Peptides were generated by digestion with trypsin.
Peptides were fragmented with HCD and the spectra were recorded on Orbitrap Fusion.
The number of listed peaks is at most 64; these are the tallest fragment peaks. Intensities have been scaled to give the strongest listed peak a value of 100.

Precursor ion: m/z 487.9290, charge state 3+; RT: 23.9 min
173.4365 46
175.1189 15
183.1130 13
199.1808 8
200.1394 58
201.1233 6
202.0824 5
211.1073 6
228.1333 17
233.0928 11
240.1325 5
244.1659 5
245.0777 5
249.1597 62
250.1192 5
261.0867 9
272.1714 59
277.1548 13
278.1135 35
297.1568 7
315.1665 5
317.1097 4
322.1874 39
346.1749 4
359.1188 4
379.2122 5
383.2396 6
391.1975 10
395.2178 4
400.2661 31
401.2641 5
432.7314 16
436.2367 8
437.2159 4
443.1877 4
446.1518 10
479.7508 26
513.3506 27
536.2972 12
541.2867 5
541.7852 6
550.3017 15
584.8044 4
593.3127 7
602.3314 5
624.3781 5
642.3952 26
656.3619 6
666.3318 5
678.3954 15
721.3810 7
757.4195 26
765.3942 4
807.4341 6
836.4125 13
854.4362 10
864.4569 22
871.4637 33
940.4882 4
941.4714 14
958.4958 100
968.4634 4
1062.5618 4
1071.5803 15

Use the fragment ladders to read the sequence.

In neutral form, the 3+ precursor at m/z 487.9290 has a mass of 1460.765 Da.

The y series is read from the C-terminus and starts from water plus a proton (19.018):
y1 175.1189: +156.1011 = R
y2 272.1714: +97.0525 = P
y3 400.2661: +128.0947 = K
y4 513.3506: +113.0845 = L/I
y5 642.3952: +129.0446 = E
y6 757.4195: +115.0243 = D
y7 871.4637: +114.0442 = N
y8 958.4958: +87.0321 = S
y9 1071.5803: +113.0845 = L/I
Subtracting the last y ion from MH+: 390.19 = an unread stretch

b ladder (N-terminus first), start = proton (1.007):
b2 277.1548: +276.1475 = tentatively L/I + Y, order unknown
b3 391.1975: +114.0427 = N

Combined: [276.1475]NLSNDELKPR. These steps give only the mass of each gap. Each L may be isoleucine.

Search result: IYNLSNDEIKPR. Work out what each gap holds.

276.1475 Da is IY, whose residues add up to 276.147.
Calculated mass 1460.762 Da; observed 1460.765 Da.

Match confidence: 99%
Fragment assignments:
| m/z | ion |
|---|---|
| 175.1189 | y1+ |
| 183.1130 | LS-H2O internal |
| 200.1394 | NL-CO internal |
| 201.1233 | LS internal |
| 202.0824 | SN internal |
| 228.1333 | NL internal |
| 245.0777 | DE internal |
| 249.1597 | a2+ |
| 250.1192 | YN-CO internal |
| 272.1714 | y2+ |
| 277.1548 | b2+ |
| 278.1135 | YN internal |
| 297.1568 | NLS-H2O internal |
| 315.1665 | NLS internal |
| 317.1097 | SND internal |
| 359.1188 | NDE internal |
| 379.2122 | y6++ |
| 383.2396 | y3-NH3+ |
| 391.1975 | b3+ |
| 400.2661 | y3+ |
| 436.2367 | y7++ |
| 446.1518 | SNDE internal |
| 479.7508 | y8++ |
| 513.3506 | y4+ |
| 536.2972 | y9++ |
| 584.8044 | y10-NH3++ |
| 593.3127 | y10++ |
| 624.3781 | y5-H2O+ |
| 642.3952 | y5+ |
| 666.3318 | y11-NH3++ |
| 757.4195 | y6+ |
| 854.4362 | y7-NH3+ |
| 871.4637 | y7+ |
| 940.4882 | y8-H2O+ |
| 941.4714 | y8-NH3+ |
| 958.4958 | y8+ |
| 1071.5803 | y9+ |